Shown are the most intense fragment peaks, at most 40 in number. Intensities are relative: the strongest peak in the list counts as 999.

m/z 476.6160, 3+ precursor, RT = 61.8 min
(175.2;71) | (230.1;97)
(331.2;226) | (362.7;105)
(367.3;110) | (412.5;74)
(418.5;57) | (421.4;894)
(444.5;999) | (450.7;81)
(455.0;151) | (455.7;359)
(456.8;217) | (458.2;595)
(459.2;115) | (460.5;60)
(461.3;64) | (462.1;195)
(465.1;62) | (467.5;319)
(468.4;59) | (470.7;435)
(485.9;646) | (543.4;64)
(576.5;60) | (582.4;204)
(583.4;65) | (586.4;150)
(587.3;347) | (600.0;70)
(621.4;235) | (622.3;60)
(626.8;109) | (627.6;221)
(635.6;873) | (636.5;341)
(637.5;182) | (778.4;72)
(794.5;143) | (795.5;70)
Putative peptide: (tmt)-IDEHATK(tmt)R
Match confidence: 99%
Modifications: a TMT 6/10/11-plex tag on the N-terminus and a TMT 6/10/11-plex tag on K7; Chemical formula: C56[13C]8H108N16[15N]2O18; Mass error: -2.5 ppm; Intensity explained: 38%; Bond coverage: 4 of 7; From protein: Protein disulfide-isomerase A4 (Pdia4, P38659); Residues: 629-636; Residues the ladder does not order: H4-K7
Explained peaks: y1 at 175.2 | b4++ or y7+++ at 362.7 | y5++ at 421.4 | b2 at 458.2 | b2 isotope at 459.2 | precursor-H2O+++ at 470.7 | y6++ at 485.9 | y7++ at 543.4 | b3 at 587.3 | b7++ at 627.6

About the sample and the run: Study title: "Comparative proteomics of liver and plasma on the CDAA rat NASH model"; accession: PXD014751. The sample analysed here came from Rattus norvegicus. The sample: strain: Han Wistar (RjHan:WI); time: 12 weeks on diet; diet: CDAA and CSAA animals mixed in one TMT plex. Enzyme: trypsin. Instrument: Orbitrap Fusion Lumos, CID. Fragment masses are of low resolution, good to about 0.5 m/z.